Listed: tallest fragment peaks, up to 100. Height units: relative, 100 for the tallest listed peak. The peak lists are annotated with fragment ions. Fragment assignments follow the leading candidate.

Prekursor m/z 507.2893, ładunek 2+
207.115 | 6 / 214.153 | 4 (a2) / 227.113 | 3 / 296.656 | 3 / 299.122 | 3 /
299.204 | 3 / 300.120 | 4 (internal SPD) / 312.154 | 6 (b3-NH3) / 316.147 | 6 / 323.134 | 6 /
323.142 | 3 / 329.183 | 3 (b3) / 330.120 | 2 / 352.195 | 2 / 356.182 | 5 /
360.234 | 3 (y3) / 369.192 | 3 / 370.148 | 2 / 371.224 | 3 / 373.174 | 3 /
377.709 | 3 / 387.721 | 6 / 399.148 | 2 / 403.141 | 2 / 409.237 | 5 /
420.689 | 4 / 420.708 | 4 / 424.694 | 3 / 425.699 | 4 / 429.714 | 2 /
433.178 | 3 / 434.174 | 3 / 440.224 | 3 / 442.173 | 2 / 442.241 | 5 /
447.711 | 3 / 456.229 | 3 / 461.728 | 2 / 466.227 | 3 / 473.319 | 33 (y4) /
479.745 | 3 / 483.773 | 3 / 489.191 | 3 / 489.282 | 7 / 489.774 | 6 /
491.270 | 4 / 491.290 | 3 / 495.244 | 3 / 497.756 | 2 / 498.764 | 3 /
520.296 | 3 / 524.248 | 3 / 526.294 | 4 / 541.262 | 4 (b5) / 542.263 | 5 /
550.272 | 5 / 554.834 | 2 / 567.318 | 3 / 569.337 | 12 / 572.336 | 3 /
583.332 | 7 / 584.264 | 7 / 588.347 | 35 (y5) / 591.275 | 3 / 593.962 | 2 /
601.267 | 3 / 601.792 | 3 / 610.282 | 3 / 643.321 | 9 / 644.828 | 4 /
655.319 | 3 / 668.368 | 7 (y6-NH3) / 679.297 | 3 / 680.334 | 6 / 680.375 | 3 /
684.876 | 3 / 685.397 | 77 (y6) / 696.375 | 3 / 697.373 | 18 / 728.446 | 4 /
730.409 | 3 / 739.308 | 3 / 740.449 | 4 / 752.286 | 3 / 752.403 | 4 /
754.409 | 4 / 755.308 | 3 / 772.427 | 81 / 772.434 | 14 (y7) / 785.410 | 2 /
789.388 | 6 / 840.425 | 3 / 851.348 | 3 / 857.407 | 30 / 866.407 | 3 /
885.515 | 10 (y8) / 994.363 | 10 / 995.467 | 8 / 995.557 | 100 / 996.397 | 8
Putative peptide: QLSPDLGKR [confident]
Mods: none | Molecular formula: C43H76N14O14 | Theoretical neutral mass: 1012.5665 Da | Matched intensity: 27% | Observed mass: 1012.564 Da | Specificity: one end was not made by the enzyme

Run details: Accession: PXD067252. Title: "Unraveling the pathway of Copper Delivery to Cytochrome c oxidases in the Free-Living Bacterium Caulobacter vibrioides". Source species: Caulobacter vibrioides NA1000. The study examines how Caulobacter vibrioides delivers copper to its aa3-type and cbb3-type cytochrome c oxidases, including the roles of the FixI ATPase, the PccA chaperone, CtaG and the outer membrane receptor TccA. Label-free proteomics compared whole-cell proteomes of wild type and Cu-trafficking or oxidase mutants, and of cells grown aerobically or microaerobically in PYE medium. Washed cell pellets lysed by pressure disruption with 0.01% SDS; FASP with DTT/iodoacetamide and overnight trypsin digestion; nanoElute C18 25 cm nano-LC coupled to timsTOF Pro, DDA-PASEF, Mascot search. Sample details: strain: NA1000; material: whole cells. Cleaved with trypsin. Run on timsTOF Pro.